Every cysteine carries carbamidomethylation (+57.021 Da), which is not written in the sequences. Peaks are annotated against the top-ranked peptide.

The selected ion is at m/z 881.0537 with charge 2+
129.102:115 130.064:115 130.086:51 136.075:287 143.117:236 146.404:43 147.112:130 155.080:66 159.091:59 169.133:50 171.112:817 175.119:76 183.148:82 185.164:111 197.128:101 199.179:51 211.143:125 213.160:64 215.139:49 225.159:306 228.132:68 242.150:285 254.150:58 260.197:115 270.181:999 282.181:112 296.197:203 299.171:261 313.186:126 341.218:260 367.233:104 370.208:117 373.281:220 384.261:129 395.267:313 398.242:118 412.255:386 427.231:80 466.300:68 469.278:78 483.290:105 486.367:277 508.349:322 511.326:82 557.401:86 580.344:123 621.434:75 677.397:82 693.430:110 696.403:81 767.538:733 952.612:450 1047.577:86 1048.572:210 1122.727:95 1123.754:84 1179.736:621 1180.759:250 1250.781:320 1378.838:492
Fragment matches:
147.112,y1 +K
260.197,y2 +I
373.281,y3 +L
486.367,y4 +L
557.401,y5 +A
767.538,y7 +PL
952.612,y9 +GQ
1122.727,y11 +GI
1179.736,y12 +G
1250.781,y13 +A
1378.838,y15 +GA
171.112,b2 +VA
270.181,b3 +V
511.326,b6 +LGA
696.403,b9 +AGG
129.102,y1-H2O
130.086,y1-NH3
143.117,a2
183.148,internal-PL-CO
185.164,internal-VL-CO
211.143,internal-PL
213.160,internal-VL
228.132,internal-GGI
242.150,internal-LGA
282.181,internal-PLA
299.171,internal-IGQ
313.186,internal-LGAA
341.218,internal-AVLG
395.267,internal-PLAL
508.349,internal-PLALL
621.434,internal-PLALLI
Likeliest peptide: VAVLGAAGGIGQPLALLIK
Match confidence: confident
Monoisotopic mass: 1760.0924 Da
Precursor mass error: +0.3 ppm
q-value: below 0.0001
Order not shown by the fragments: V1-A2, G5-A6, G11-Q12, P13-L14

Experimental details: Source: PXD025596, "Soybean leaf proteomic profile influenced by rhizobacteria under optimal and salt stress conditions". Sample origin: Glycine max. The digestion used trypsin. Tandem mass spectra were obtained on Q Exactive HF.